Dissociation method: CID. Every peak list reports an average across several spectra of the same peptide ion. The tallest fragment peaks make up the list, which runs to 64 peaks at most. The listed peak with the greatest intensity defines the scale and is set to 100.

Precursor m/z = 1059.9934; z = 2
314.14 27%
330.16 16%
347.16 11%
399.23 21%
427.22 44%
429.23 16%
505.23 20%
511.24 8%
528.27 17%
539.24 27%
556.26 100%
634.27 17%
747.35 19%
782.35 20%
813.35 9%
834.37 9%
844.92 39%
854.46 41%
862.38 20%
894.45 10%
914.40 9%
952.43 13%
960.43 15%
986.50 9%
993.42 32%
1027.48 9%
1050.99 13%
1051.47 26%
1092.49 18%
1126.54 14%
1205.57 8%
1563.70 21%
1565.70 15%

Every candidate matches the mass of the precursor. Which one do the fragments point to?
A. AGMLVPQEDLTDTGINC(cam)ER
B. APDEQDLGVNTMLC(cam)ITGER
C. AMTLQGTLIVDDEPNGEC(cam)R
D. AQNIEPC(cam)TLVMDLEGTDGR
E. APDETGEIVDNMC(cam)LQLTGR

D, that is, AQNIEPC(cam)TLVMDLEGTDGR.

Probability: 99%
Ions assigned: 314.14 = b3 | 347.16 = y3 | 399.23 = a4 | 427.22 = b4 | 505.23 = y5 | 528.27 = a5 | 539.24 = b5-NH3 | 556.26 = b5 | 634.27 = y6 | 747.35 = y7 | 782.35 = y14^2 | 813.35 = b7 | 862.38 = y8 | 914.40 = b8 | 960.43 = y17^2 | 993.42 = y9 | 1027.48 = b9 | 1050.99 = parent-H2O^2 | 1051.47 = parent-NH3^2 | 1092.49 = y10 | 1126.54 = b10 | 1205.57 = y11 | 1563.70 = y14